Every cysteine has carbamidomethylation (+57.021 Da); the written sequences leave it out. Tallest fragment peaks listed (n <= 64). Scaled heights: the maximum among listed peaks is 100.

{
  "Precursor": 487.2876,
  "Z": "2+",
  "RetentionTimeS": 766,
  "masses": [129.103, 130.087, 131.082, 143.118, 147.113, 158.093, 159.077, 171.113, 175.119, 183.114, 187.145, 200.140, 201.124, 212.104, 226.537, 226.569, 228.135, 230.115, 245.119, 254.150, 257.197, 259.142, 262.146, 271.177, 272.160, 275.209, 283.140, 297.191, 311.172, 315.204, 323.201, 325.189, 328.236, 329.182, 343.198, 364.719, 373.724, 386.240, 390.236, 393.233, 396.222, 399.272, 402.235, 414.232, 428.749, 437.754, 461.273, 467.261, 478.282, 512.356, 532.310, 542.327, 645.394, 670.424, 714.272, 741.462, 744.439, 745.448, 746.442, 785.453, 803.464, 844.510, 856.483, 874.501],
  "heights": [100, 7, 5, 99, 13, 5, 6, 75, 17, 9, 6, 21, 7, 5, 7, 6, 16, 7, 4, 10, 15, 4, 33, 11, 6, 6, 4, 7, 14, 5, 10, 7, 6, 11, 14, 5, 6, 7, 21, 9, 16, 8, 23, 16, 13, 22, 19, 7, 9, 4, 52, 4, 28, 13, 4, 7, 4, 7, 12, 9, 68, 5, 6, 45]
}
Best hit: LNTLAEGKK
Est. probability: 99%
Lower-ranked matches: -
Mods: none
Elemental formula: C42H76N12O14
Theoretical neutral mass: 972.5604 Da
Bonds covered: 6 of 8
Protein match: Large ribosomal subunit protein uL1 (rplA, A0ABX5QRZ5)
Location: 227-235
Taxon: Fervidobacterium changbaicum
Observed mass: 972.561 Da
Peaks accounted for: 147.113 is y1; 275.209 is y2; 461.273 is y4; 532.310 is y5; 645.394 is y6; 323.201 is y6(2+); 746.442 is y7; 373.724 is y7(2+); 228.135 is b2; 329.182 is b3; 414.232 is b8(2+); 129.103 is y1-H2O; 130.087 is y1-NH3; 257.197 is y2-H2O; 315.204 is y3-NH3; 364.719 is y7-H2O(2+); 311.172 is b3-H2O; 200.140 is a2; 478.282 is precursor-H2O(2+)

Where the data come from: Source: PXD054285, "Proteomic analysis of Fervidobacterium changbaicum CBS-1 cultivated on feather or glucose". The sample material stems from Fervidobacterium changbaicum. Sample details: strain: CBS-1; genome: CP026721. Enzyme used for proteolysis: trypsin. Tandem mass spectra were obtained on Orbitrap Exploris 480.